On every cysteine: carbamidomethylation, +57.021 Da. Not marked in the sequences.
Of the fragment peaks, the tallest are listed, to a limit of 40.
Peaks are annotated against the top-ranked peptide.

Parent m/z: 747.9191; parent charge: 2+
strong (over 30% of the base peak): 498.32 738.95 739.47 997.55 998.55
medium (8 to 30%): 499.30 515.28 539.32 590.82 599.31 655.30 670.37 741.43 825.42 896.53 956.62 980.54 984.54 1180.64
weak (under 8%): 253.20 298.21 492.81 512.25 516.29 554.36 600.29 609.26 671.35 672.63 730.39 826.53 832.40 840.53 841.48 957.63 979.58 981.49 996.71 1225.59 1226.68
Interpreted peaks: y4 at 515.28; y8 at 956.62; y11 at 1225.59; b5 at 539.32; b9 at 980.54; y4-NH3 at 498.32; y7-H2O at 825.42; b2-NH3 at 253.20; precursor-H2O++ at 738.95; y4-NH3 13C at 499.30; y4 13C at 516.29; y8 13C at 957.63; b9 13C at 981.49; y11 13C at 1226.68
Best candidate: IRPGDLNVDQLVR
Estimated probability: 90%
Modifications: none
Monoisotopic mass: 1493.8314 Da
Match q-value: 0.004
Observed mass: 1493.824 Da
Order taken from the database: I1-R2, P3-D5, L6-D9, Q10-R13

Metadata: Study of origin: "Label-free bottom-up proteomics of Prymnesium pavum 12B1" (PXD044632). Biological source: Prymnesium parvum. Conditions of this sample: strain: 12B1; material: lyophilized cell pellet; extract: tryptic peptides (urea/SDS lysate). Proteolysis: trypsin. Mass spectrometer: Orbitrap Fusion. Fragmentation method: CID. Fragment m/z values are accurate only to about 0.5.